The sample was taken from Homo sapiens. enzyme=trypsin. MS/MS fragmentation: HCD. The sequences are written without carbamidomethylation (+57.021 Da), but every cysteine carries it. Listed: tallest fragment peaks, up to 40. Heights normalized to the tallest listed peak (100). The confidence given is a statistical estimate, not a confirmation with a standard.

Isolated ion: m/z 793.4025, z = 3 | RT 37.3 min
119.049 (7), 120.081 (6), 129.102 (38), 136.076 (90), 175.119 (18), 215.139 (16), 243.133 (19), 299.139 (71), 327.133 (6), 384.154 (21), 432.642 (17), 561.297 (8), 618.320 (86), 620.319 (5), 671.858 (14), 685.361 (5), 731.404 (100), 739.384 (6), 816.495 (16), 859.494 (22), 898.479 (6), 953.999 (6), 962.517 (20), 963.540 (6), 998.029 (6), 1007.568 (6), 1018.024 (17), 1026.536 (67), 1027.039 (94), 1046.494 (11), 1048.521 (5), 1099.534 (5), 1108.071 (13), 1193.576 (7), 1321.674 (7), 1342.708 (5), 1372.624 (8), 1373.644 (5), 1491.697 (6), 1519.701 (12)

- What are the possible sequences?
  YYGAQTVRSTMNFKIGGVTER
Certainty: high

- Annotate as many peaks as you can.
  175.119 → y1
561.297 → y5
618.320 → y6
731.404 → y7
859.494 → y8
898.479 → y16++
962.517 → y17++
998.029 → y18++
1026.536 → y19++
1108.071 → y20++
327.133 → b2
384.154 → b3
1372.624 → b12
1519.701 → b13
953.999 → y17-NH3++
1018.024 → y19-NH3++
299.139 → a2
1491.697 → a13
120.081 → F immonium
136.076 → Y immonium
1027.039 → y19++ isotope

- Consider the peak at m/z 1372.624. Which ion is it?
  m/z 1372.624 is b12: the first 12 residues (YYGAQTVRSTMN), charge 1+.

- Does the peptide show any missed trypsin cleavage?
  Yes, 2: after R8 and K14.

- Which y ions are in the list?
  y1, y5, y6, y7, y8, y16, y17, y18, y19 and y20.